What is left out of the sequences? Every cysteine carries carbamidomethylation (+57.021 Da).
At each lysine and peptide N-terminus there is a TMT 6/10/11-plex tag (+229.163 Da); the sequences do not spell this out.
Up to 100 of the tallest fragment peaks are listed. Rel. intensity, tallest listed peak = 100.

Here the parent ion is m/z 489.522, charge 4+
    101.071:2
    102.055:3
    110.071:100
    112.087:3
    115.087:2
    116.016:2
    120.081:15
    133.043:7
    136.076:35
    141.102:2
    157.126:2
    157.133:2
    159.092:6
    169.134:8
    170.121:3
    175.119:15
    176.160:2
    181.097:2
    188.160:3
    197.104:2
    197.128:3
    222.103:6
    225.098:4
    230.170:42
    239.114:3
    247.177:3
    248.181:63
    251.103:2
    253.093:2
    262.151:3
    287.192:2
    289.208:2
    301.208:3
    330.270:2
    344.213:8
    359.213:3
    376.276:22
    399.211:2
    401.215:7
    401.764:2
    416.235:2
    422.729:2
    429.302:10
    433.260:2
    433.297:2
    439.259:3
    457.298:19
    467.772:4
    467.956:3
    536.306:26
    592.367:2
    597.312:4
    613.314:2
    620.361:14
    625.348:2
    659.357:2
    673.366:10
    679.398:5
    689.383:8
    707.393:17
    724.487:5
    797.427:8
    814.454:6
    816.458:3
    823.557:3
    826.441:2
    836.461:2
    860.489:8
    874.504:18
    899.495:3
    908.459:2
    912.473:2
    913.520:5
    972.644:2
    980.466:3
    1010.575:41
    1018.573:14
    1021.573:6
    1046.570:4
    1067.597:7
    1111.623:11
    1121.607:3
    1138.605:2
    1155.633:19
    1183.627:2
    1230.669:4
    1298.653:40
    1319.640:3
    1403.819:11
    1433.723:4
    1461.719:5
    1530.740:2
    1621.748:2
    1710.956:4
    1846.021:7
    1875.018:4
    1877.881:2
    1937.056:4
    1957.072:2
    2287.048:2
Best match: GGIYSHTPVSLGRPER 99%
Chemical formula: C83[13C]4H140N25[15N]O25 | Intensity explained: 46% | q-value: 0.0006 | Taxon: Homo sapiens
Ions assigned: E immonium (102.055), H immonium (110.071), R-NH3 immonium (112.087), Y immonium (136.076), y1 (175.119), tag ion (230.170), b1 (287.192), b2 (344.213), y3 (401.215), b6++ (422.729), a3 (429.302), b3 (457.298), a4 (592.367), y5-NH3 (597.312), b4 (620.361), y12-H2O++ (659.357), a5 (679.398), b5-H2O (689.383), b5 (707.393), y7-NH3 (797.427), y7 (814.454), b6-H2O (826.441), y8 (913.520), y9 (1010.575), y10 (1111.623), y11-H2O (1230.669)

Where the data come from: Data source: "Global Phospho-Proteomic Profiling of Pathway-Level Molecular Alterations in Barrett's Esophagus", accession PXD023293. Organism of origin: Homo sapiens. Peptides were generated by digestion with trypsin. Measurements were performed with Q Exactive HF-X as the instrument. The software merged each recognised isotope cluster into one peak at charge 1.